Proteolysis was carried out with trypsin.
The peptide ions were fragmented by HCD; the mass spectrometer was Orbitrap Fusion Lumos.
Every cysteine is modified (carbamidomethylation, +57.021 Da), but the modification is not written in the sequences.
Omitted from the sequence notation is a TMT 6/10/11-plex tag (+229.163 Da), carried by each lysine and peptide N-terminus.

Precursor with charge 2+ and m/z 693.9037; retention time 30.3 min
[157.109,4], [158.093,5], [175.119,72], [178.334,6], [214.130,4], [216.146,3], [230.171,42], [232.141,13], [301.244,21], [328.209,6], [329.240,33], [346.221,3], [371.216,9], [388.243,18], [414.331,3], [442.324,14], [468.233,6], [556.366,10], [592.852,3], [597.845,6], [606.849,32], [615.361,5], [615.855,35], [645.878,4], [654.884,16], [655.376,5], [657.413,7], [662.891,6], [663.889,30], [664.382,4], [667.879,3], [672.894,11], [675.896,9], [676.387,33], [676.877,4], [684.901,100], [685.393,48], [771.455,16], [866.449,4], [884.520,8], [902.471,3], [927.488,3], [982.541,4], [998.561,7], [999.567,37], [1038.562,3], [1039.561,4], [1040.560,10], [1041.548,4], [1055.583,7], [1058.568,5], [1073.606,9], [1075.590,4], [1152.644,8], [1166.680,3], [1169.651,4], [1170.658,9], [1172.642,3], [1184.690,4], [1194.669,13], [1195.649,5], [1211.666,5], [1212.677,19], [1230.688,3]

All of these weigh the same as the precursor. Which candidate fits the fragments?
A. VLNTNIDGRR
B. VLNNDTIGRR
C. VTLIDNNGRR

Answer: A

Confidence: secure
Marked peaks: precursor-H2O²⁺ at 684.901; y1 at 175.119; precursor-NH3²⁺ at 685.393; whole tag at 230.171; b7 at 999.567; b1 at 329.240; b9²⁺ at 606.849; a1 at 301.244; b9 at 1212.677; y3 at 388.243; b5 at 771.455; b2 at 442.324; b9-H2O at 1194.669; b3 at 556.366; y9-H2O at 1040.560; y3-NH3 at 371.216; b4 at 657.413; b9-H2O²⁺ at 597.845; y1-NH3 at 158.093; y9 at 1058.568; y9-NH3 at 1041.548; b8-NH3 at 1039.561; a9 at 1184.690; y1-H2O at 157.109; int GR at 214.130; b7-NH3 at 982.541; a2 at 414.331